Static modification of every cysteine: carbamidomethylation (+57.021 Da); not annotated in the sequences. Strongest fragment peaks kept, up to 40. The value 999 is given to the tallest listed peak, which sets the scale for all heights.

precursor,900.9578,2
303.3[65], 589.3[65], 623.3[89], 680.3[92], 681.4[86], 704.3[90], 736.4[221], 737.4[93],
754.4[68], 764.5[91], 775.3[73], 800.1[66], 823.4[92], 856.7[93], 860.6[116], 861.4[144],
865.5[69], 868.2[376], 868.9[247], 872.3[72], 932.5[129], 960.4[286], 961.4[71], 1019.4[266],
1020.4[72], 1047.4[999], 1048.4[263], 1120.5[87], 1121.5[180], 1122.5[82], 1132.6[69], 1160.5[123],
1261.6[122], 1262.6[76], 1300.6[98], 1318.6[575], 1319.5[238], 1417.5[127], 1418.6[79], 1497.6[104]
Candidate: AIAQVGTISANADET(fo)VGR (more likely than not)
Observed mass: 1799.901 Da
Fragment annotation:
589.3,y5
623.3,b7-18
704.3,y6
736.4,b8-18
754.4,b8
764.5,y15-18(2+)
775.3,y7
823.4,b9-18
865.5,y17(2+)
872.3,y8-17
960.4,y9
961.4,y9 13C
1047.4,y10
1048.4,y10 13C
1160.5,y11
1261.6,y12
1262.6,y12 13C
1300.6,y13-18
1318.6,y13
1319.5,y13 13C
1417.5,y14
1418.6,y14 13C

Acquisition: Digestion protease: trypsin. Source instrument: LTQ Orbitrap XL ETD. Expect fragment mass errors of up to 0.5 m/z.